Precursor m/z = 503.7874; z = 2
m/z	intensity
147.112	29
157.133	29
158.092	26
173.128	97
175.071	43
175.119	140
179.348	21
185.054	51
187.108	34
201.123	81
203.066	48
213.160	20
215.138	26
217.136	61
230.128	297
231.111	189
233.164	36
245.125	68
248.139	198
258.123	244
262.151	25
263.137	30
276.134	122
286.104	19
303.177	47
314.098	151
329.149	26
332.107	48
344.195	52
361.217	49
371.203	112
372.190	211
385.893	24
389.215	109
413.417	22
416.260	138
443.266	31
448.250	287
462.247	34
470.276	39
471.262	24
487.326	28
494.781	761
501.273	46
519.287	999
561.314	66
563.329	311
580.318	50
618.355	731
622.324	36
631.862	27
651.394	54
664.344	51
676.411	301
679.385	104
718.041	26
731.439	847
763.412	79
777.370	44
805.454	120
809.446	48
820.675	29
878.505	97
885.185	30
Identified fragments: 175.119 = y1 +R; 262.151 = y2 +S; 361.217 = y3 +V; 448.250 = y4 +S; 519.287 = y5 +A; 618.355 = y6 +V; 731.439 = y7 +L; 878.505 = y8 +F; 276.134 = b2 +QF; 389.215 = b3 +L; 158.092 = y1-NH3; 245.125 = y2-NH3; 344.195 = y3-NH3; 501.273 = y5-H2O; 258.123 = b2-H2O; 371.203 = b3-H2O; 372.190 = b3-NH3; 470.276 = b4-H2O; 471.262 = b4-NH3; 248.139 = a2; 494.781 = parent-H2O^2+; 187.108 = SV internal; 213.160 = LV internal
Assignment: QFLVASVSR
Match confidence: 0.99
Modified residues: none | Share of listed intensity explained: 64% | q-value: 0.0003 | Neutral mass: 1005.560 Da | Order not fixed by the main ion series: none

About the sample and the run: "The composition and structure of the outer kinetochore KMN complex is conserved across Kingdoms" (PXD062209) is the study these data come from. Organism: Arabidopsis thaliana. Arabidopsis cell cultures expressing GSrhino-tagged baits; GSrhino affinity pull-down, on-bead tryptic digestion; LC-MS/MS on Q Exactive; NSAF-based filtering against a control AP-MS dataset. Sample details: material: cell suspension culture; extract: GSrhino affinity purification, on-bead digest. The protein sample was treated with trypsin for digestion. Instrument = Q Exactive.